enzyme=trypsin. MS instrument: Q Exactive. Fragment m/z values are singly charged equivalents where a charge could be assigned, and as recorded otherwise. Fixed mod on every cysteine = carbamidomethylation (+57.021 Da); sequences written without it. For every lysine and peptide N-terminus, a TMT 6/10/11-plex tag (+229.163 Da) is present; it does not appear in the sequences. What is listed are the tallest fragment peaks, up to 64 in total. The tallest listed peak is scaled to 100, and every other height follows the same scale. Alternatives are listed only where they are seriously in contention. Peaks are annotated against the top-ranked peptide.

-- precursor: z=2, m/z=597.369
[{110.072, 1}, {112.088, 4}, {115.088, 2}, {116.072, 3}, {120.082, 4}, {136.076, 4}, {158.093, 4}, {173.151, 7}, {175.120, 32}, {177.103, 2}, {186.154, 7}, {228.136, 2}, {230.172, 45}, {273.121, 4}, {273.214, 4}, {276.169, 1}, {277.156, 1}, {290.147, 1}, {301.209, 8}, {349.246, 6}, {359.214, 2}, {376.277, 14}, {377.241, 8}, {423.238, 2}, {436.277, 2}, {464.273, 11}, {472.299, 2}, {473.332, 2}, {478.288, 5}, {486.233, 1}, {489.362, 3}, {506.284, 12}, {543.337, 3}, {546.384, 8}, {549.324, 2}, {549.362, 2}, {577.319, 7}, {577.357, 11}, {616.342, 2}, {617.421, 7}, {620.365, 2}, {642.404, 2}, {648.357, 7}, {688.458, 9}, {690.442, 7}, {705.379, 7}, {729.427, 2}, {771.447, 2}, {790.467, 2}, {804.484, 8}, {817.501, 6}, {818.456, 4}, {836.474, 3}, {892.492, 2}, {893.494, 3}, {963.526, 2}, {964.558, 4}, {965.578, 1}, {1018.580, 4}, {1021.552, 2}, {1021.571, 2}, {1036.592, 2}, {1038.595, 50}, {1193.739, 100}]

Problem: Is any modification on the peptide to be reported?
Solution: Nope.

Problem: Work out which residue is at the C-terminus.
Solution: Lysine, written K.

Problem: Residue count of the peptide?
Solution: Residue count: 7.

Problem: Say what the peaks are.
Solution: 120.082 imm. F; 230.172 cleaved tag; 349.246 a1; 376.277 y1; 377.241 b1; 478.288 a2; 489.362 y2; 506.284 b2; 546.384 y3; 549.324 a3; 577.319 b3; 617.421 y4; 620.365 a4; 648.357 b4; 688.458 y5; 705.379 b5; 790.467 a6; 817.501 y6; 818.456 b6; 1193.739 prec

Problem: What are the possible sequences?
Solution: FEAAGLK [0.99]

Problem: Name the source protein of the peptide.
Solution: Nucleoside diphosphate kinase (ndk, Q0K958), residues 27 to 33.